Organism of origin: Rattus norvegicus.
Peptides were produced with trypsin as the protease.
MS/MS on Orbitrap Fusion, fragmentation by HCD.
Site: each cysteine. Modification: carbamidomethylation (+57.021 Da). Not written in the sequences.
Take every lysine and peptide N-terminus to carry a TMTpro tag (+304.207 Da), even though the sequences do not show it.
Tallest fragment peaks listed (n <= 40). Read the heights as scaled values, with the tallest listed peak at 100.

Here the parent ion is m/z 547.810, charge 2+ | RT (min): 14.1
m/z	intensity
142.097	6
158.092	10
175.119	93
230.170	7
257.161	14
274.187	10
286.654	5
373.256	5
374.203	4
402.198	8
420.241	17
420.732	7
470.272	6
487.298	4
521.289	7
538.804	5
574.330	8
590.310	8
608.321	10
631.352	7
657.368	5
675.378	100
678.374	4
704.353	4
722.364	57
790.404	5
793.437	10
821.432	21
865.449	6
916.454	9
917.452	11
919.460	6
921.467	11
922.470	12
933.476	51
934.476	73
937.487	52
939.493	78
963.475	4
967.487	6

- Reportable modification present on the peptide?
  No.

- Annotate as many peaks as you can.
  m/z 158.092: y1-NH3
m/z 175.119: y1
m/z 257.161: y2-NH3
m/z 274.187: y2
m/z 373.256: y3
m/z 402.198: internal-TSNV
m/z 420.241: b1
m/z 470.272: y4-NH3
m/z 487.298: y4
m/z 521.289: b2
m/z 538.804: precursor-H2O++
m/z 574.330: y5
m/z 590.310: b3-H2O
m/z 608.321: b3
m/z 657.368: y6-H2O
m/z 675.378: y6
m/z 704.353: b4-H2O
m/z 722.364: b4
m/z 793.437: a5
m/z 821.432: b5

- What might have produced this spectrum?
  DTSNVVR
Conf.: firm, 99%

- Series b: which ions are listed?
  b1, b2, b3, b4 and b5.

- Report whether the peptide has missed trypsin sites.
  No missed sites.

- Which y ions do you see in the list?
  y1, y2, y3, y4, y5 and y6.

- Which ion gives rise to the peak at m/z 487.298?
  Ion y4 is the peak at m/z 487.298: the last 4 residues (NVVR), charge 1+.